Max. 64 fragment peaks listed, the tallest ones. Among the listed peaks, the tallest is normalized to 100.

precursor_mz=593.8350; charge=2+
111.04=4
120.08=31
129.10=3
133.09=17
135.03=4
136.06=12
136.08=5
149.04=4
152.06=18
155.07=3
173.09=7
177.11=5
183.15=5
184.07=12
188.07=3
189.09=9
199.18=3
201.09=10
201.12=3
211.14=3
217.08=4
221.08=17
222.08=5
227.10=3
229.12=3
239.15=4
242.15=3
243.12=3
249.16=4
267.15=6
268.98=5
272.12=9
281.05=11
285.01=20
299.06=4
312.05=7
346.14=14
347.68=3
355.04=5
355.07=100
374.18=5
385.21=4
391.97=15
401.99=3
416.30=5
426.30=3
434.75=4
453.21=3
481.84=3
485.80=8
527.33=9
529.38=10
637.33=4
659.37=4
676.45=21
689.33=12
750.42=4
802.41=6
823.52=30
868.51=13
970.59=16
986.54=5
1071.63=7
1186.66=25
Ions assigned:
416.30	y(3)+ +LRK
529.38	y(4)+ +I
676.45	y(5)+ +F
823.52	y(6)+ +F
970.59	y(7)+ +F
485.80	y(7)++
1071.63	y(8)+ +T
217.08	b(2)+ +DT
129.10	y(1)-H2O+
346.14	b(3)-H2O+
189.09	a(2)+
1186.66	parent+
120.08	immonium F
Peptide matches:
- DTFFFILRK - very high, 99%
Chemical formula: C59H87N13O13; Share of listed intensity explained: 30%; From protein: Very long chain fatty acid elongase 5 (ELOVL5, Q9NYP7); Species: Homo sapiens

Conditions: Taxon: Homo sapiens. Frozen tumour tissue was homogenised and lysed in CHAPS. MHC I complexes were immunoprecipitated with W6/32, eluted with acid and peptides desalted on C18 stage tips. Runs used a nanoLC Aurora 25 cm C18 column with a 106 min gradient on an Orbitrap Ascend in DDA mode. Sample conditions: material: primary tumor tissue (colon); clinical group: colorectal adenocarcinoma; extract: HLA class I peptides (W6/32 immunoprecipitation). Protease: none. The data come from Orbitrap Ascend.